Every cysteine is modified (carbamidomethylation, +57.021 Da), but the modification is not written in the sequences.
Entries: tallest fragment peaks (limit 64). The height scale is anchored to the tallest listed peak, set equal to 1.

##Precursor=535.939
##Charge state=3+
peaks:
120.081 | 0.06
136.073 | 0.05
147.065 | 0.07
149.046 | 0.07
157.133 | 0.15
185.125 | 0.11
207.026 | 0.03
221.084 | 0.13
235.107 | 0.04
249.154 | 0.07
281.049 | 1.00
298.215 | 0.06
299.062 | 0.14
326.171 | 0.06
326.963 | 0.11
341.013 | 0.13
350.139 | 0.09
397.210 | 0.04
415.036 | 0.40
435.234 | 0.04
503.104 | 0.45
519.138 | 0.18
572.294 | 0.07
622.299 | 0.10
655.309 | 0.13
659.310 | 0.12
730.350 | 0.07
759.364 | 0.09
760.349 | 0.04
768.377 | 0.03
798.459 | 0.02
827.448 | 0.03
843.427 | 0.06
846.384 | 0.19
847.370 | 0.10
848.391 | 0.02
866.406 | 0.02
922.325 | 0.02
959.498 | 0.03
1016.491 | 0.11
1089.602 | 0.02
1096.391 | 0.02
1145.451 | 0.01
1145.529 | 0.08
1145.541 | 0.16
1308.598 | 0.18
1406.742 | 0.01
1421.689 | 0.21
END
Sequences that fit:
1. ALLYEGISHDFQGR | 0.99
Modifications: none | Monoisotopic mass: 1604.7947 Da | Explained intensity: 24% | Bonds covered: 7 of 13 | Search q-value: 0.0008 | Measured neutral mass: 1604.795 Da
Fragment annotation: 120.081 -> imm. F | 136.073 -> imm. Y | 157.133 -> a2 | 298.215 -> b3 | 622.299 -> y5 | 759.364 -> y6 | 846.384 -> y7 | 1016.491 -> y9 | 1145.529 -> y10 | 1308.598 -> y11 | 1421.689 -> y12

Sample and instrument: The sample material stems from Sus scrofa domesticus. Sample conditions: material: spermatozoa. Digestion protease: trypsin. Instrument = TripleTOF 5600.